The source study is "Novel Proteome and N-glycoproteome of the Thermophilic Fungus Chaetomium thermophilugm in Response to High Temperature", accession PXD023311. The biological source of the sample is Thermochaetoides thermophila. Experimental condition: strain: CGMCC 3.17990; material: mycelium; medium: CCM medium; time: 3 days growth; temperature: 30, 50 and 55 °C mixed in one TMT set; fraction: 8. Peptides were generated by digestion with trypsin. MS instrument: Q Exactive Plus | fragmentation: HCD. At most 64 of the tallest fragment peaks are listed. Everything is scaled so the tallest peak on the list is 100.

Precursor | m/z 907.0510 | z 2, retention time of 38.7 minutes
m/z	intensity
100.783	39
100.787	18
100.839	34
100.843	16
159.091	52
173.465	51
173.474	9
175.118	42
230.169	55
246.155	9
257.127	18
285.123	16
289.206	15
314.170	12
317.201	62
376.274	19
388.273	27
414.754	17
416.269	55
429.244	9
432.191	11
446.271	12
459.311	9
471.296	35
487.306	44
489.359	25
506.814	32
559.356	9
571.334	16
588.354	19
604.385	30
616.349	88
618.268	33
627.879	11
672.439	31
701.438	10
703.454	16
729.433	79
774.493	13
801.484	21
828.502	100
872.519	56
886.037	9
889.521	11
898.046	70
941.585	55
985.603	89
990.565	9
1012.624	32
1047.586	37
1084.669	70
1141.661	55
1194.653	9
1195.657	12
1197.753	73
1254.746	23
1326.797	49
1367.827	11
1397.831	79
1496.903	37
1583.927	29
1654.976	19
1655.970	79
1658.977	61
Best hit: [TMT6plex]-SVAELVIAEIISLAR
Probability correct: 99%
Modifications: a TMT 6/10/11-plex tag on the N-terminus
Calculated monoisotopic mass: 1812.0923 Da
Error: -2.7 ppm
Backbone bonds with an ion: 13 of 14
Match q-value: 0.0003
From protein: 2-oxoglutarate reductase (CTHT_0028080, G0S7G7)
Position in protein: 165-179
Observed mass: 1812.087 Da
Order not fixed by the main ion series: S12-L13
Annotation: 175.12 -> y1; 246.16 -> y2; 446.27 -> y4; 559.36 -> y5; 672.44 -> y6; 801.48 -> y7; 872.52 -> y8; 985.60 -> y9; 1084.67 -> y10; 1197.75 -> y11; 1326.80 -> y12; 1397.83 -> y13; 1496.90 -> y14; 317.20 -> b1; 416.27 -> b2; 487.31 -> b3; 616.35 -> b4; 729.43 -> b5; 828.50 -> b6; 941.59 -> b7; 1012.62 -> b8; 1141.66 -> b9; 1254.75 -> b10; 1367.83 -> b11; 429.24 -> y4-17; 289.21 -> a1; 388.27 -> a2; 459.31 -> a3; 588.35 -> a4; 701.44 -> a5; 898.05 -> precursor-18^2; 314.17 -> AEL internal; 230.17 -> cleaved tag